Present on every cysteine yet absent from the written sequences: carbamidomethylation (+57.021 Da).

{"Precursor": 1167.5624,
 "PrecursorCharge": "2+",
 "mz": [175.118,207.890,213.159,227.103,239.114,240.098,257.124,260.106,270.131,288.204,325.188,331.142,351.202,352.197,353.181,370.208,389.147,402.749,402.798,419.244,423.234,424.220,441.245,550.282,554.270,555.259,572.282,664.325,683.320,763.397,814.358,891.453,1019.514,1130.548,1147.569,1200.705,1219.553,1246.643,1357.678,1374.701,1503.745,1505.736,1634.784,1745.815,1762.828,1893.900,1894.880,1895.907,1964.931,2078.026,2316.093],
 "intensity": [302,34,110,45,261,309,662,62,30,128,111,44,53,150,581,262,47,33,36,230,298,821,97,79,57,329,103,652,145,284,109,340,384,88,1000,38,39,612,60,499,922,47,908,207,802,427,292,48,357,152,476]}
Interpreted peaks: {"y9": 1147.569, "y12": 1503.745, "y13": 1634.784, "b4-NH3": 424.220, "y14": 1762.828, "b2": 257.124, "y5": 664.325, "y10": 1246.643, "b3-NH3": 353.181, "y11": 1374.701, "y15": 1893.900, "y8": 1019.514, "y16": 1964.931, "y7": 891.453, "b5-NH3": 555.259, "b2-NH3": 240.098, "y1": 175.118, "b4-H2O": 423.234, "y6": 763.397, "b3": 370.208, "b2-H2O": 239.114, "y3": 419.244, "y14-NH3": 1745.815, "y17": 2078.026, "b3-H2O": 352.197, "b6-NH3": 683.320, "y2": 288.204, "b7-NH3": 814.358, "b5": 572.282, "b4": 441.245, "y9-NH3": 1130.548, "y4": 550.282, "MQ internal": 260.106, "y11-NH3": 1357.678, "b5-H2O": 554.270, "QME internal": 389.147, "AMQ internal": 331.142}
Candidates:
- QQIAMQMEQVQQQVNMMLR: firm, 99%
Molecular formula: C95H164N30O30S4
Precursor error: -0.4 ppm
Intensity explained: 90%
Cleavages seen: 17 of 18
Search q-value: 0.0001
Protein: Prefoldin subunit alpha (pfdA, A0A060HV45)
Species: Nitrososphaera viennensis
Order not shown by the fragments: none

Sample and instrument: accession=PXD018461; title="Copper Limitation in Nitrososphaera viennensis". Sample: Nitrososphaera viennensis EN76. Sample details: strain: EN76; material: cells; treatment: copper limitation (TETA chelator); time: 13 days; extract: TRIzol protein extract. The protein sample was treated with trypsin for digestion. Note that the instrument was Q Exactive Plus. The peak lists were processed by MaxQuant, which moves fragments of known charge to their 1+ m/z.